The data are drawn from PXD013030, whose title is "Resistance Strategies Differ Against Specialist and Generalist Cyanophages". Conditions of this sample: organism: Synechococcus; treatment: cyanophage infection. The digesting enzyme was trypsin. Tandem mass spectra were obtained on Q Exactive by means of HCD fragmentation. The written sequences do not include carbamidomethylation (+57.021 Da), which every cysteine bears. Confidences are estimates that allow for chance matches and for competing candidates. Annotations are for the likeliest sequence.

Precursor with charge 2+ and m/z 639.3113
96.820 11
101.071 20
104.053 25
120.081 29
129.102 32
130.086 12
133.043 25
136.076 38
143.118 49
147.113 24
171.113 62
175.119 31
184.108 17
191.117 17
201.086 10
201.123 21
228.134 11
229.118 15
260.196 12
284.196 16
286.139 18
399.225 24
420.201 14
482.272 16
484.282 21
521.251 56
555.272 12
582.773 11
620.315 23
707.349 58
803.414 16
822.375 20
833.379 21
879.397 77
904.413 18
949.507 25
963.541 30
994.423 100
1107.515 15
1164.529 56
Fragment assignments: 175.119 = y1, 420.201 = y3, 521.251 = y4, 620.315 = y5, 707.349 = y6, 822.375 = y7, 879.397 = y8, 994.423 = y9, 1107.515 = y10, 1164.529 = y11, 582.773 = y11++, 171.113 = b2, 284.196 = b3, 399.225 = b4, 143.118 = a2, 201.123 = int. VT, 229.118 = int. LD, 286.139 = int. GLD, 104.053 = imm M
Proposed peptides:
  IGLDGDSVTMNR: 0.99
Calculated mass: 1276.6082 Da; Precursor error: -0.1 ppm; Backbone bonds with an ion: 10 of 11; Observed mass: 1276.608 Da; Termini: one end was not made by the enzyme; Order not shown by the fragments: M10-N11